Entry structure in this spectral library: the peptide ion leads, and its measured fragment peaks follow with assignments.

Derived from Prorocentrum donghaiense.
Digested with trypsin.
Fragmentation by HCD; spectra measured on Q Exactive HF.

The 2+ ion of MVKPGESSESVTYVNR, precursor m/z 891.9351
129.102(100)
147.112(2)
155.081(2) int PG
158.100(2)
158.290(1)
175.118(7) y1
203.121(14) a2
226.155(1) int KP
228.170(4) int VK
231.116(5) b2
284.123(3) int PGE
284.171(3)
289.161(1) y2
341.193(4)
359.213(1) b3
439.254(1)
454.278(3)
466.275(3)
650.395(1)
652.345(4) y5
718.426(4)
746.417(5)
764.434(3)
776.882(3) y14^2
828.469(1)
838.435(5) y7
873.444(2)
874.518(5)
967.487(2) y8
1054.529(2) y9
1141.544(6) y10
1270.594(2) y11
1327.600(5) y12
1407.658(3) y13-17
1424.256(1)
1424.659(44) y13
1552.764(1) y14
Certainty: 99%

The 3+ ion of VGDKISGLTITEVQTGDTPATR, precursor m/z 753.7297
101.071(21) imm. Q
102.055(12) imm. E
110.072(21)
120.081(32)
129.102(57) a2
130.086(16)
136.076(57)
147.113(29)
157.133(10)
159.077(10) int TG
175.119(35) y1
183.112(12) int IS-18
185.091(11)
185.165(20)
187.144(21) int LT-28
193.097(28)
197.128(18) int LT-18
199.180(10)
200.138(9) int VQ-28
201.123(16) int IS
203.102(9) int TE-28
212.103(23) int QT-18
213.086(26) int TE-18
213.159(13)
215.138(20) int LT
226.119(10)
228.134(24) int VQ
230.111(13) int QT
231.096(35) int TE
235.144(21)
244.130(9) a3
261.157(15)
298.175(16)
330.165(13) int TEV
341.181(16)
350.145(12)
358.208(50)
400.220(13) b4
427.231(18) y4-17
444.256(56) y4
501.275(14)
513.301(16) b5
534.306(15) b11-18^2
545.304(100) y5
600.339(10) b6
643.299(14) y6-17
660.330(23) y6
717.352(76) y7
770.441(30) b8
818.399(95) y8
820.442(9)
822.380(11)
823.381(16)
853.479(24) b9-18
871.490(42) b9
928.435(29)
929.431(29) y9-17
946.457(63) y9
984.576(19) b10
1045.524(27) y10
1148.488(11)
1174.559(11) y11
1214.659(14) b12
1275.617(10) y12
Certainty: 99%

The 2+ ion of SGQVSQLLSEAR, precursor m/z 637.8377
101.071(100) imm. Q
104.053(11)
110.072(15)
117.066(4) a2
120.081(22)
129.065(9)
129.102(48)
130.086(9)
136.076(22)
143.082(4)
145.061(21) b2
147.112(25)
162.088(10)
171.149(17)
175.119(23) y1
183.113(10)
186.088(10)
187.108(4)
199.144(10)
200.103(6)
200.139(12)
201.087(3)
201.124(4)
215.139(3)
217.136(18)
218.150(23)
226.119(4)
228.133(4)
244.092(4)
245.127(5) a3
246.156(18) y2
247.107(6)
264.134(11)
273.118(47) b3
275.103(11)
292.129(23)
304.377(11)
327.165(6)
328.199(20)
329.181(29) int SQL
334.137(4)
344.193(3) a4
346.209(27)
361.181(3)
372.187(3) b4
402.177(18)
403.160(48)
420.187(27)
462.231(13) y4
473.213(12)
474.204(5)
491.224(11)
509.272(5)
575.317(24) y5
603.281(3)
619.320(50)
620.304(85)
688.398(13) y6
689.389(3)
792.409(4)
816.456(16) y7
903.487(65) y8
1002.553(19) y9
1031.537(4)
Certainty: 99%